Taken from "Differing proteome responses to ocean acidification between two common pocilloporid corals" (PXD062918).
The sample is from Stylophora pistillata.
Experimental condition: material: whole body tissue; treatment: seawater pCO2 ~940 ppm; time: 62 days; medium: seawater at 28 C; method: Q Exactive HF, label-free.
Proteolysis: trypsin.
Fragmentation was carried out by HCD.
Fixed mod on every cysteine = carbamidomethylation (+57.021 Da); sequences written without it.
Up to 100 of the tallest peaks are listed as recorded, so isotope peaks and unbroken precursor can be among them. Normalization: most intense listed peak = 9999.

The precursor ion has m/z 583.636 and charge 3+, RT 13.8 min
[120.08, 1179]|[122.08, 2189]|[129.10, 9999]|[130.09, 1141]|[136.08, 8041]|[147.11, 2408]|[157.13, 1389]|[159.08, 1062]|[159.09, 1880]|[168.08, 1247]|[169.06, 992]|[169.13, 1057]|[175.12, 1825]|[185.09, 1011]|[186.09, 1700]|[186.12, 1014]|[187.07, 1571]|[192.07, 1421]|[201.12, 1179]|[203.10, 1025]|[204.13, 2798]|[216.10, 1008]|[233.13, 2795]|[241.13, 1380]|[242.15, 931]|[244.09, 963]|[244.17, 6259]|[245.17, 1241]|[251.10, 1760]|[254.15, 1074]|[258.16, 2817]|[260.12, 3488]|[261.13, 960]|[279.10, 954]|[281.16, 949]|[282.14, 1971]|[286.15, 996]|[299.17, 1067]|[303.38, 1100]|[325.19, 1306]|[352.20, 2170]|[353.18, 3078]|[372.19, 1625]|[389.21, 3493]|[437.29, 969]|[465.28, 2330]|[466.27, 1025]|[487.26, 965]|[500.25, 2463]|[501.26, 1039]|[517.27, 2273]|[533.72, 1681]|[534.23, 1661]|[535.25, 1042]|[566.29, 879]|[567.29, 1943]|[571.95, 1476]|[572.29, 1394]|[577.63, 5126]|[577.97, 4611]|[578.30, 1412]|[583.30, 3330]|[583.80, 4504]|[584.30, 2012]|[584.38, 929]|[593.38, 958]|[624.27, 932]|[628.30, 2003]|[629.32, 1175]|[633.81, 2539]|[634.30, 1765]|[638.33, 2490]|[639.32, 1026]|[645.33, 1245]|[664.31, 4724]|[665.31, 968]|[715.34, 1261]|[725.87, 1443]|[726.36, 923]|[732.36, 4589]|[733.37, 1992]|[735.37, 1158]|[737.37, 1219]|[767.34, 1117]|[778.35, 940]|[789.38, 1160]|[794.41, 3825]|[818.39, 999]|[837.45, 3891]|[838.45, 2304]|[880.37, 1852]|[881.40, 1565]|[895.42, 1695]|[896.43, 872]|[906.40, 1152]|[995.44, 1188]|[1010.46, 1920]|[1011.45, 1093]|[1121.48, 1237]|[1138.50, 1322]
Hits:
1. QGLAIKQDYSQQGQGK, very strong, 99%
Formula: C74H121N23O26; Backbone bonds with an ion: 12 of 15; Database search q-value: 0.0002; Protein: Glucosidase 2 subunit beta (PRKCSH, A0A2B4STH5); Position in protein: 149-164; Residues the ladder does not order: Q1-G2, A4-I5, G13-Q14
Assigned peaks: y_1 at 147.11, y_2 at 204.13, y_4 at 389.21, y_5 at 517.27, y_6 at 645.33, y_7 at 732.36, y_8 at 895.42, y_9 at 1010.46, y_10 at 1138.50, y_11²⁺ at 633.81, y_13²⁺ at 725.87, b_2 at 186.09, b_3 at 299.17, y_1-H2O at 129.10, y_1-NH3 at 130.09, y_2-H2O at 186.12, y_4-NH3 at 372.19, y_5-NH3 at 500.25, y_6-NH3 at 628.30, y_7-NH3 at 715.34, y_10-NH3 at 1121.48, b_2-H2O at 168.08, b_2-NH3 at 169.06, b_3-H2O at 281.16, b_3-NH3 at 282.14, b_4-H2O at 352.20, b_4-NH3 at 353.18, b_5-H2O at 465.28, b_5-NH3 at 466.27, b_6-H2O at 593.38, b_8-NH3 at 837.45, parent-H2O³⁺ at 577.63, internal SQ at 216.10, internal GLA at 242.15, internal QD at 244.09, internal YS at 251.10, internal DY at 279.10, internal KQDY at 535.25, Y immonium at 136.08, parent-H2O³⁺ M+1 at 577.97, parent-H2O³⁺ M+2 at 578.30, y_11²⁺ M+1 at 634.30, y_7 M+1 at 733.37, b_8-NH3 M+1 at 838.45, y_8 M+1 at 896.43, y_9 M+1 at 1011.45